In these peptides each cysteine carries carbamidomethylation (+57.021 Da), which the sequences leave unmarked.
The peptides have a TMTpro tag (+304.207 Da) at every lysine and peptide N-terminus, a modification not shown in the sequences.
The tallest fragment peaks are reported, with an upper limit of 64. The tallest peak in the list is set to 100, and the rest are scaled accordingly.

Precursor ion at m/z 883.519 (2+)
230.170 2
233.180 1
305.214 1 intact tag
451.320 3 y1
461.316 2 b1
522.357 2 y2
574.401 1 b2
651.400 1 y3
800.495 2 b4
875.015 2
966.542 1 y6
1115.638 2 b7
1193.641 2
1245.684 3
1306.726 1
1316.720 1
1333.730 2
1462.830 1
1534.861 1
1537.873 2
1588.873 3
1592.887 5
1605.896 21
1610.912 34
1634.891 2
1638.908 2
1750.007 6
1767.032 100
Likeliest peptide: RLPESVEEAK (prob. 90%)
Mods: only the fixed ones; Monoisotopic mass: 1765.0231 Da; Explained intensity: 8%; Bonds covered: 6 of 9; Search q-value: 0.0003; From protein: Glyoxylate reductase/hydroxypyruvate reductase (GRHPR, A0A9F5N4I6); Taxon: Python bivittatus; Residues the ladder does not order: P3-E4, S5-E7

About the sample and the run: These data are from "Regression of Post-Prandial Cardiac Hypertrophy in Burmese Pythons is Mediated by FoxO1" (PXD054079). Species of origin: Python bivittatus. The sample: material: heart ventricle tissue; mixed: pooled feeding timepoints (TMT multiplex). The digesting enzyme was trypsin. MS/MS acquired on Q Exactive HF-X. Charge deconvolution was applied to those fragments whose charge was readable.